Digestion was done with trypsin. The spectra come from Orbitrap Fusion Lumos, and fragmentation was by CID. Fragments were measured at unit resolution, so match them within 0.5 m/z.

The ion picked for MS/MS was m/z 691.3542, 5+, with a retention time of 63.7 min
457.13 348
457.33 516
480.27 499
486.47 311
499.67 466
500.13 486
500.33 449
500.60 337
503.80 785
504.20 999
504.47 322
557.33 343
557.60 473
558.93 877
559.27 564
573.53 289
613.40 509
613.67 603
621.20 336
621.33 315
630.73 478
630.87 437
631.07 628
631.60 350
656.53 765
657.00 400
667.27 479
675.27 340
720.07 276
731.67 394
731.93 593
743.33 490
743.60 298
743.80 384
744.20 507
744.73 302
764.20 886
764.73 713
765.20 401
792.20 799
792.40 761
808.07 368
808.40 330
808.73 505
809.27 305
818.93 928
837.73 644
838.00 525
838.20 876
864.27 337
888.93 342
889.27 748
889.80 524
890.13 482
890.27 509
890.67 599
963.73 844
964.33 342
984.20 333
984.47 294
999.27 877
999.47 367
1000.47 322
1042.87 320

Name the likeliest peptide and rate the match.
[TMTpro]-FNK[TMTpro]DQQSAFYEILNM[Oxidation]PNLNEEQR (secure, 99%)

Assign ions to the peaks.
675.27: y5, 999.47: y8, 573.53: y9^2+, 744.20: y12^2+, 808.73: y13^2+, 963.73: y15^2+, 984.20: b11^2+, 720.07: b7-18^2+

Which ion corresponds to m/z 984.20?
The ion b11^2+ accounts for m/z 984.20: the first 11 residues (FNKDQQSAFYE), charge 2+.

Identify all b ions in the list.
b11.

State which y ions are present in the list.
y5, y8, y9, y12, y13 and y15.

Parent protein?
Immunoglobulin G-binding protein A (spa, P38507, Staphylococcus aureus), residues 100 to 122.